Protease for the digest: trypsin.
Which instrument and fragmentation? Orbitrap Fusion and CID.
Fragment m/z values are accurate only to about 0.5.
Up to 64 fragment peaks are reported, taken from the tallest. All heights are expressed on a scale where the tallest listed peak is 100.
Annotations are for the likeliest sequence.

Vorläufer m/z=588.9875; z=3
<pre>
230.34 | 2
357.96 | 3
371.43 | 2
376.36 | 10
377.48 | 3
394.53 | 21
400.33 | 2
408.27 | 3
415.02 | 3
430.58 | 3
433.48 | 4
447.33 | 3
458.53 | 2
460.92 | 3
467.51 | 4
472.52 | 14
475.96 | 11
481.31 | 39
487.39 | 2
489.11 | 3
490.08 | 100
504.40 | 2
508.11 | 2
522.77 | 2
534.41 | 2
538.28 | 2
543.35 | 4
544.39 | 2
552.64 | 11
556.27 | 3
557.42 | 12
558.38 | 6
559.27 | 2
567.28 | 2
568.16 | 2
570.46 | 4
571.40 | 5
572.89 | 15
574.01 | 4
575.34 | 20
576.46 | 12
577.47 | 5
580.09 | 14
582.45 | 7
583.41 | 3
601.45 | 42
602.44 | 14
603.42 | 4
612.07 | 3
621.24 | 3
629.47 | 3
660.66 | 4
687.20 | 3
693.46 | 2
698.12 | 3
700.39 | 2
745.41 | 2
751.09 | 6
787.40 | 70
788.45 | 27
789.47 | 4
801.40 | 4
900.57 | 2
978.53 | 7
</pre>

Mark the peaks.
| m/z | ion |
|---|---|
| 543.35 | y5 |
| 787.40 | y7 |
| 394.53 | y7^2+ |
| 572.89 | y8^2+ |
| 629.47 | y9^2+ |
| 751.09 | y11^2+ |
| 801.40 | y12^2+ |
| 508.11 | b4 |
| 621.24 | b5 |
| 978.53 | b6 |
| 490.08 | b6^2+ |
| 538.28 | b7^2+ |
| 612.07 | b8^2+ |
| 376.36 | y8-H2O^3+ |
| 788.45 | y7 isotope |

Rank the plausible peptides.
YTDQLK[TMT6plex]PFGDVPR
Assignment confidence: 99%

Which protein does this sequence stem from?
Glypican-6 (Gpc6, Q9R087), residues 193 to 205.

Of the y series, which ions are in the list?
y5, y7, y8, y9, y11 and y12.

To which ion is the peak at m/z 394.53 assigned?
m/z 394.53 is assigned as y7^2+, that is, the last 7 residues (PFGDVPR), charge 2+.